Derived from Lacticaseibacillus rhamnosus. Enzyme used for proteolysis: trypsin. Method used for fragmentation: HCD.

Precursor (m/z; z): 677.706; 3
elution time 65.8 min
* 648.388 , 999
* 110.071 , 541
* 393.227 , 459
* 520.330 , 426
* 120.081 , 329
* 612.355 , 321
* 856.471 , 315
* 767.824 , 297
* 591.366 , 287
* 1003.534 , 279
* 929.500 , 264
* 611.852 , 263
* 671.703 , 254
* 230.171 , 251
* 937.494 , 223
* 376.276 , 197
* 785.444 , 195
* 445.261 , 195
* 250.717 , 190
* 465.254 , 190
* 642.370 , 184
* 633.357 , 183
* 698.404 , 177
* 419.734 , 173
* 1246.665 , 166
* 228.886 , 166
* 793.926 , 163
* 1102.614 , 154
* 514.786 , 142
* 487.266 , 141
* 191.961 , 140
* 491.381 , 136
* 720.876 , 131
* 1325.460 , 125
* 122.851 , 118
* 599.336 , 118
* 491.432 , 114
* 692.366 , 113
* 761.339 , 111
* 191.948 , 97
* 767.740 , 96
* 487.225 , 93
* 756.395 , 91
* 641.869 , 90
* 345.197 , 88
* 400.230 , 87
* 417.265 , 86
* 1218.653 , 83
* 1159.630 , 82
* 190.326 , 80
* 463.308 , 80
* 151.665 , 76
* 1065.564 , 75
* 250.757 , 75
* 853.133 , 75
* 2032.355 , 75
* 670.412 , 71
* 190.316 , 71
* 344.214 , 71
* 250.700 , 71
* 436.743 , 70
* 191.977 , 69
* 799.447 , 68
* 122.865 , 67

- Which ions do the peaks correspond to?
  376.276 [y1]; 463.308 [y2]; 520.330 [y3]; 591.366 [y4]; 648.388 [y5]; 785.444 [y6]; 393.227 [y6^2]; 436.743 [y7^2]; 929.500 [y8]; 465.254 [y8^2]; 514.786 [y9^2]; 793.926 [y15^2]; 344.214 [b1]; 445.261 [b2]; 599.336 [b4]; 698.404 [b5]; 799.447 [b6]; 856.471 [b7]; 1003.534 [b8]; 1102.614 [b9]; 1159.630 [b10]; 1246.665 [b11]; 692.366 [b12^2]; 720.876 [b13^2]; 756.395 [b14^2]; 417.265 [a2]; 670.412 [a5]; 671.703 [prec-H2O^3]; 110.071 [H immonium]; 120.081 [F immonium]; 230.171 [whole tag]

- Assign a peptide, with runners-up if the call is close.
  - [TMT6plex]-NTPGVTGFVGSHGAGSK[TMT6plex]: 99%